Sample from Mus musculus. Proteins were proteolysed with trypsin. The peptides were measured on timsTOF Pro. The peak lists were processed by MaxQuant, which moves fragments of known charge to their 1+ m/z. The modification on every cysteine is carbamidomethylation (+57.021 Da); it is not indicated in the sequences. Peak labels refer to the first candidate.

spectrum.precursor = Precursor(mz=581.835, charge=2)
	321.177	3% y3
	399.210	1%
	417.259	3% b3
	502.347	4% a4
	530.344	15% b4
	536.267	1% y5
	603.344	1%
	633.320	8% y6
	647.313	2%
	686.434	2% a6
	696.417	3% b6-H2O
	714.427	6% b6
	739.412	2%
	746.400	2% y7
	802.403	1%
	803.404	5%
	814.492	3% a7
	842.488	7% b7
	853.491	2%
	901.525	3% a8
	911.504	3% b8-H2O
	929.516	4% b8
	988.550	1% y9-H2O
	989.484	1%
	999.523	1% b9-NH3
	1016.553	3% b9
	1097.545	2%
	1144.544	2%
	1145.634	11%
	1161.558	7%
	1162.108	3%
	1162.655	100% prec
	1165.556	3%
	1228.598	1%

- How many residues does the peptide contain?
  Number of residues: 10.

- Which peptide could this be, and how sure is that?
  RFLLPSQSSK
Confidence: 0.99

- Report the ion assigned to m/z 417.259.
  Peak m/z 417.259 -> b3: the first 3 residues (RFL), charge 1+.

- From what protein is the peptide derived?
  Pleckstrin homology domain-containing family F member 2 (Plekhf2, Q91WB4), residues 190 to 199.

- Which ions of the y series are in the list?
  y3, y5, y6 and y7.